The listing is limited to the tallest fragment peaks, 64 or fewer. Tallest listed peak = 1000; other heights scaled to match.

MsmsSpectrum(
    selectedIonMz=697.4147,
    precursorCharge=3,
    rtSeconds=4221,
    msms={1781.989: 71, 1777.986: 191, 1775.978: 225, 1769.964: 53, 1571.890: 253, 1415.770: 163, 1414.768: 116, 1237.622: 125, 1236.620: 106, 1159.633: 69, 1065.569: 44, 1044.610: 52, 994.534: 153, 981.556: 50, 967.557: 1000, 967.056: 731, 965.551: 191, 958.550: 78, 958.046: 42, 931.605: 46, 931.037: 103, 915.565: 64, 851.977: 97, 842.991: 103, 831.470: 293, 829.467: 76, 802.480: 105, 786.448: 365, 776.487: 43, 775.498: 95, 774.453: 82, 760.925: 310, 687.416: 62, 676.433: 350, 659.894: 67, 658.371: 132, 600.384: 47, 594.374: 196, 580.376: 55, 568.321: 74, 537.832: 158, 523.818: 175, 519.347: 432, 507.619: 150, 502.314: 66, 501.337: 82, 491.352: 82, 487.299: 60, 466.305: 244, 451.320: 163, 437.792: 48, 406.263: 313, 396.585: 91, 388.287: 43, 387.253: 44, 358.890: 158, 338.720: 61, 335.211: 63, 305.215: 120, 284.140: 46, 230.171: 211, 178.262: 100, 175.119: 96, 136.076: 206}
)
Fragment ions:
whole tag	305.22
y_3^2	338.72
b_1	406.26
y_1	451.32
y_5^2	466.31
a_2	491.35
b_2-H2O	501.34
b_2	519.35
y_6^2	523.82
b_8^2	658.37
y_3	676.43
y_4	775.50
y_10^2	786.45
b_4	802.48
y_11^2	842.99
b_5	915.57
y_5	931.61
b_6	1044.61
b_7	1159.63
y_10	1571.89
Proposed peptides:
1) (+304.21)-TIPWLEDRVPQK(+304.21): 99%
Mods: a TMTpro tag on the N-terminus and a TMTpro tag on K12
Monoisotopic mass: 2089.2181 Da
Precursor error: +2.0 ppm
Species: Mus musculus
Measured neutral mass: 2089.222 Da
Order taken from the database: P3-W4, P10-Q11

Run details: The sample was obtained from Mus musculus. Sample conditions: material: heart. Digestion of the proteins employed trypsin. The mass spectrometer used was Orbitrap Fusion Lumos, with HCD as the fragmentation method.